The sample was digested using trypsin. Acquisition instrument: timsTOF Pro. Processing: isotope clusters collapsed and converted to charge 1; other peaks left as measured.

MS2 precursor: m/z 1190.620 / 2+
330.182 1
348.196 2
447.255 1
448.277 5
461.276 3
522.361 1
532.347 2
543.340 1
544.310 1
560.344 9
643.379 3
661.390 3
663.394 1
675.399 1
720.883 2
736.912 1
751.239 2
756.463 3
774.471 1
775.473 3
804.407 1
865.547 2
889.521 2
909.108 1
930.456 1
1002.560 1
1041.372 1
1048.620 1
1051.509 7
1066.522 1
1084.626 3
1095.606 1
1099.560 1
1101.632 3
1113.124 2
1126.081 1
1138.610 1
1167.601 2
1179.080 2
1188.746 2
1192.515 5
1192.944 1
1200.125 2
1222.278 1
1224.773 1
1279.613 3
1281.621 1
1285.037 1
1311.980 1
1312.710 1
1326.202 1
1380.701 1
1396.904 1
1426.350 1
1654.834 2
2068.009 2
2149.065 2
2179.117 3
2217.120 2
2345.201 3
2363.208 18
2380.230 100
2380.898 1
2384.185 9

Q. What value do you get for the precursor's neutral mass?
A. 2379.225 Da; that is (m/z − 1.00728) times 2.

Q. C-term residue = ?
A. Lysine (K)

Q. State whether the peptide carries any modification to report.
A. Yes, specifically carbamidomethylation on C13.

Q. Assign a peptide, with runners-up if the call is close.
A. LSFLVTLNNVEVC[Carbamidomethyl]SENISTLK
Confidence: near certain, 99%

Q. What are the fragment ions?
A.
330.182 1 b3-H2O
348.196 2 b3
447.255 1 ?
448.277 5 y4
461.276 3 b4
522.361 1 ?
532.347 2 a5
543.340 1 ?
544.310 1 ?
560.344 9 b5
643.379 3 b6-H2O
661.390 3 b6
663.394 1 ?
675.399 1 y6
720.883 2 ?
736.912 1 ?
751.239 2 ?
756.463 3 b7-H2O
774.471 1 b7
775.473 3 ?
804.407 1 ?
865.547 2 ?
889.521 2 ?
909.108 1 ?
930.456 1 ?
1002.560 1 b9
1041.372 1 ?
1048.620 1 ?
1051.509 7 y9
1066.522 1 ?
1084.626 3 ?
1095.606 1 ?
1099.560 1 ?
1101.632 3 b10
1113.124 2 ?
1126.081 1 ?
1138.610 1 ?
1167.601 2 ?
1179.080 2 ?
1188.746 2 ?
1192.515 5 ?
1192.944 1 ?
1200.125 2 ?
1222.278 1 ?
1224.773 1 ?
1279.613 3 y11
1281.621 1 ?
1285.037 1 ?
1311.980 1 ?
1312.710 1 b12-NH3
1326.202 1 ?
1380.701 1 ?
1396.904 1 ?
1426.350 1 ?
1654.834 2 ?
2068.009 2 ?
2149.065 2 ?
2179.117 3 ?
2217.120 2 b20-NH3
2345.201 3 ?
2363.208 18 ?
2380.230 100 p
2380.898 1 ?
2384.185 9 ?

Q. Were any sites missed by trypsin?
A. No, none.

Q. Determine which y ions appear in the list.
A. y4, y6, y9 and y11.

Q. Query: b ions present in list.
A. b3, b4, b5, b6, b7, b9 and b10.

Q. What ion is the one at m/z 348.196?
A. m/z 348.196 is due to b3, that is, the first 3 residues (LSF), charge 1+.